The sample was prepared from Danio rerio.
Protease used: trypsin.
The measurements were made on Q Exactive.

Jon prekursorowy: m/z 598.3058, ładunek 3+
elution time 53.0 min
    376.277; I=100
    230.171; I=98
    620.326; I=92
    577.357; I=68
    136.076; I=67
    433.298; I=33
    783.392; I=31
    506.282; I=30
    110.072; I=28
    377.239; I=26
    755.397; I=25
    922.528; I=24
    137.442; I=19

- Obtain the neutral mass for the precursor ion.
  In daltons, 1791.896, from (m/z − 1.00728) × 3.

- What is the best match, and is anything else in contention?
  (tmt)-FENYVNNC(cam)FK(tmt)
Confidence in the match: very high, 99%
Runners-up: n/a

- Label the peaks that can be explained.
  Imm-Y = 136.076; whole tag = 230.171; y1 = 376.277; b1 = 377.239; b2 = 506.282; b3 = 620.326; a4 = 755.397; b4 = 783.392